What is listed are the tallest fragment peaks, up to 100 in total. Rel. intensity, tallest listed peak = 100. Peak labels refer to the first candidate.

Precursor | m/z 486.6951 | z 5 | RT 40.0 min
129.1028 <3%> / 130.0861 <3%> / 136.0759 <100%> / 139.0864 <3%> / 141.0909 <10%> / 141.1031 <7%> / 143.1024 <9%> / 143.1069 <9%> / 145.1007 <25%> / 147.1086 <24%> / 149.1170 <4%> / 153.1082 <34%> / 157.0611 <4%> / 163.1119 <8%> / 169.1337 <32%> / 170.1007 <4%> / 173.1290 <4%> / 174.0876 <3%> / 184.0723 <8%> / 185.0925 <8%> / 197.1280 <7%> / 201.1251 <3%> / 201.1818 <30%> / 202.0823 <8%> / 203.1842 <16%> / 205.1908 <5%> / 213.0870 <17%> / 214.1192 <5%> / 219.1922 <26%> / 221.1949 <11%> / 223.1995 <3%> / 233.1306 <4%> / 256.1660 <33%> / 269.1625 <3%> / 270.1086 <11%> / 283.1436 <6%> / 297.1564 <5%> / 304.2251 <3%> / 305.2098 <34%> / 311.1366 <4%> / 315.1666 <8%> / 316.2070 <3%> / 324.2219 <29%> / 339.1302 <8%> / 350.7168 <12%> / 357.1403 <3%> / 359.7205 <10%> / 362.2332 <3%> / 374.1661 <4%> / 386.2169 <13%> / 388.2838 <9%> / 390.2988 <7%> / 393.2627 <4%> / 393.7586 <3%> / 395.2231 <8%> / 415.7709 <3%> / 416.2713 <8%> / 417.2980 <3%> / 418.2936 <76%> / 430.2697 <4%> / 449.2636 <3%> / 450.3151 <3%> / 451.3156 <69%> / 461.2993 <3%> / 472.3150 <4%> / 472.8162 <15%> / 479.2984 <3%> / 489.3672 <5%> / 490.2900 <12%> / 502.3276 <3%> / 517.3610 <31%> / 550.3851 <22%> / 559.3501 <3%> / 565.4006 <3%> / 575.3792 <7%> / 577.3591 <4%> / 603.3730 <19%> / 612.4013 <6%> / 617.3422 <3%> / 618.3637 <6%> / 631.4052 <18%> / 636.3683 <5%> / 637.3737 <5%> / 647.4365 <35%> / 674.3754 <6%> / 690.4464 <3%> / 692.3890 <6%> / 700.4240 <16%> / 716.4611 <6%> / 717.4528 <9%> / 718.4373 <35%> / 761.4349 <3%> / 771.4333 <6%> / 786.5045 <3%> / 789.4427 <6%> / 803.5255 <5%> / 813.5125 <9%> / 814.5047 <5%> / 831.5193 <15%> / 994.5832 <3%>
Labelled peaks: 451.3156 y1 +K(itraq8), 550.3851 y2 +V, 647.4365 y3 +P, 324.2219 y3^2+, 612.4013 y6^2+ +GSK(itraq8), 479.2984 y8^3+ +PD, 418.2936 b1 +(itraq8)-L, 517.3610 b2 +V, 631.4052 b3 +N, 718.4373 b4 +S, 831.5193 b5 +L, 994.5832 b6 +Y, 575.3792 y5-NH3^2+, 700.4240 b4-H2O, 813.5125 b5-H2O, 390.2988 a1, 489.3672 a2, 690.4464 a4, 803.5255 a5, 169.1337 int PV-CO, 174.0876 int NS-CO, 184.0723 int NS-H2O, 185.0925 int PD-CO, 197.1280 int PV, 202.0823 int NS, 213.0870 int PD, 214.1192 int VN, 270.1086 int PDG, 297.1564 int NSL-H2O, 315.1666 int NSL, 357.1403 int PDGS, 559.3501 int GSK(itraq8)-H2O, 577.3591 int GSK(itraq8), 692.3890 int DGSK(itraq8), 716.4611 int SK(itraq8)PV, 789.4427 int PDGSK(itraq8), 136.0759 imm. Y, 305.2098 tag ion
Proposed sequence: (itraq8)-LVNSLYPDGSK(itraq8)PVK(itraq8) (prob. 99%)
Calculated monoisotopic mass: 2428.4458 Da | Share of listed intensity explained: 57% | Cleavages seen: 10 of 13 | Observed mass: 2428.439 Da | Stretches of unproven order: P7-D8, G9-K11

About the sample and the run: Source species: Capra hircus. Sample conditions: strain: Anhui white goat; material: ovary; itraq mix: prepubertal and pubertal ovaries. Proteins were proteolysed with trypsin. Acquired on Q Exactive HF.